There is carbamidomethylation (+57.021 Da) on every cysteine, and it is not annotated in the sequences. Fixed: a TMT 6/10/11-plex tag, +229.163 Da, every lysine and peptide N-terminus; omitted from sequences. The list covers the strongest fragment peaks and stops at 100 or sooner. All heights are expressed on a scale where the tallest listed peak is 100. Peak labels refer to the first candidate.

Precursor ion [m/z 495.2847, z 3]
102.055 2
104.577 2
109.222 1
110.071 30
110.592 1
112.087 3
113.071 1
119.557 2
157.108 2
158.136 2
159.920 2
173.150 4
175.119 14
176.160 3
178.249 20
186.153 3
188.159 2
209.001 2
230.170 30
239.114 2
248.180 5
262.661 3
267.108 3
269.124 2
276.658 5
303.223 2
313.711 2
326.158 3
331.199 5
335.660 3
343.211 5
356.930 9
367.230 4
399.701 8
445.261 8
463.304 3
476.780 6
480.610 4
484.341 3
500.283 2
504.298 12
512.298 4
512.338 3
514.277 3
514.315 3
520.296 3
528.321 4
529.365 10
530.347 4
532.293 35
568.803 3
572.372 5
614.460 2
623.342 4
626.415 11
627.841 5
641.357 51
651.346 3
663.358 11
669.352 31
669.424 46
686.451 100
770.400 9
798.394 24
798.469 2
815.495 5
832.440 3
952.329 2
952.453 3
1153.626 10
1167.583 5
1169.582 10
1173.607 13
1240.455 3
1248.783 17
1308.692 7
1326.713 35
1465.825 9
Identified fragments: 175.12 -> y1 +R | 686.45 -> y4 +PGK | 815.50 -> y5 +E | 476.78 -> y6^2 +H | 520.30 -> y7^2 +S | 1153.63 -> y8 +N | 445.26 -> b2 +TN | 532.29 -> b3 +S | 669.35 -> b4 +H | 798.39 -> b5 +E | 399.70 -> b5^2 | 157.11 -> y1-H2O | 572.37 -> y3-NH3 | 669.42 -> y4-NH3 | 798.47 -> y5-NH3 | 568.80 -> y8-NH3^2 | 514.28 -> b3-H2O | 651.35 -> b4-H2O | 303.22 -> a1 | 504.30 -> a3 | 641.36 -> a4 | 770.40 -> a5 | 239.11 -> int. HE-CO | 267.11 -> int. HE | 512.34 -> int. PGK | 102.06 -> E immonium | 110.07 -> H immonium | 112.09 -> R-NH3 immonium | 230.17 -> intact tag
Plausible peptides:
1. TNSHEPGKR, 99%
Modifications: only the fixed ones
Monoisotopic mass: 1482.8309 Da
Mass error: +0.9 ppm
Bond coverage: 6 of 8
From protein: E3 ubiquitin-protein ligase makorin-2 (MKRN2, Q9H000)
Protein positions: 94-102
Species: Homo sapiens
Precursor neutral mass: 1482.832 Da
Residues whose order the peaks leave open: P6-K8

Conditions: organism=Homo sapiens. Conditions of this sample: material: secretome (cell culture supernatant). The peptides come from proteins digested with trypsin. The data come from Q Exactive.